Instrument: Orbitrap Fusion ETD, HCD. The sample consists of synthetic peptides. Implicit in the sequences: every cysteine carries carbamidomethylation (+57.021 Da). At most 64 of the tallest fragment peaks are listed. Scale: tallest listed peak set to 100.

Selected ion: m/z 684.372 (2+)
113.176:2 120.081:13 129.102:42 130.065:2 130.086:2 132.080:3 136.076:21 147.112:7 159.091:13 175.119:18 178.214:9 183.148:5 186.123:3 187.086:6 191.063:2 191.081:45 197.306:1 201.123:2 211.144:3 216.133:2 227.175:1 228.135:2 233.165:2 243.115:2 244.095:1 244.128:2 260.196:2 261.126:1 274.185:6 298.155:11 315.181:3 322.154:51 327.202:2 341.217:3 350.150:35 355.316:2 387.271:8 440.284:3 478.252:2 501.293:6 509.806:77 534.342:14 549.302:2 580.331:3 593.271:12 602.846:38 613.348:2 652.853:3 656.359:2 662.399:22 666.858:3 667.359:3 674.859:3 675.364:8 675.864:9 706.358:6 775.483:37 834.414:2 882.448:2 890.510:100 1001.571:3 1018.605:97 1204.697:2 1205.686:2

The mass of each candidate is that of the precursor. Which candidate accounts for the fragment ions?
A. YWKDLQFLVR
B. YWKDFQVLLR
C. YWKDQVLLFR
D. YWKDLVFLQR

Best fit: A

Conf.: 90%
Interpreted peaks: 890.510 is y_7, 1018.605 is y_8, 509.806 is y_8^2+, 322.154 is a_2, 602.846 is y_9^2+, 775.483 is y_6, 350.150 is b_2, 662.399 is y_5, 136.076 is immonium Y, 175.119 is y_1, 534.342 is y_4, 159.091 is immonium W, 120.081 is immonium F, 593.271 is b_4, 675.864 is parent-NH3^2+, 387.271 is y_3, 274.185 is y_2, 706.358 is b_5, 501.293 is y_8-NH3^2+, 315.181 is int. WK, 1001.571 is y_8-NH3, 834.414 is b_6, 216.133 is int. KD-CO, 244.128 is int. KD